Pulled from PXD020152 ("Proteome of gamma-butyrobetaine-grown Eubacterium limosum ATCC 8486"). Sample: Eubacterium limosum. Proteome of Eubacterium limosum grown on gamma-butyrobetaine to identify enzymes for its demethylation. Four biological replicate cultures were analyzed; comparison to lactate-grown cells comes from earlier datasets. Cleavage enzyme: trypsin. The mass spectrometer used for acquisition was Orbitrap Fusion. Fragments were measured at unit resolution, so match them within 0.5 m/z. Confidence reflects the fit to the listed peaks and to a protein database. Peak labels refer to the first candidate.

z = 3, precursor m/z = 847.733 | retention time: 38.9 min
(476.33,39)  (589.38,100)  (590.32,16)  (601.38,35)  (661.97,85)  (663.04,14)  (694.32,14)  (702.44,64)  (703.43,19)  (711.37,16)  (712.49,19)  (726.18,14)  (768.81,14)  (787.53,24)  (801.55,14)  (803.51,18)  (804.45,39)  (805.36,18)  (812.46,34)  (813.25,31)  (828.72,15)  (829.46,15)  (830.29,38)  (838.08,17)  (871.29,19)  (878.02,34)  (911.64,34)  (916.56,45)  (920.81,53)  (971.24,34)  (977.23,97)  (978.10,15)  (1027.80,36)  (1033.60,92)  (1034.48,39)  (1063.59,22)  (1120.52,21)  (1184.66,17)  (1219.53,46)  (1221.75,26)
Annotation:
589.38	y5
977.23	b19 2+
1033.60	b20 2+
661.97	y12 2+
702.44	y6
920.81	b18 2+
1219.53	b12
916.56	y8
476.33	y4
804.45	b16-H2O 2+
1027.80	y19 2+
601.38	b6
878.02	y16 2+
812.46	y15 2+
971.24	y18 2+
911.64	b18-H2O 2+
787.53	b8
1063.59	y9
1120.52	b11
871.29	b17 2+
703.43	y6 13C
803.51	y15-H2O 2+
590.32	y5 13C
711.37	y13 2+
801.55	y7
768.81	y14 2+
Top candidate: SGVMLIGEMSDVN[Deamidated]GSFDVLIDDAR (95%)
Molecular formula: C107H173N27O40S2 | Calculated mass: 2540.1775 Da | Share of listed intensity explained: 78% | Order not fixed by the main ion series: S1-L5, G7-E8, N13-S15, D21-R24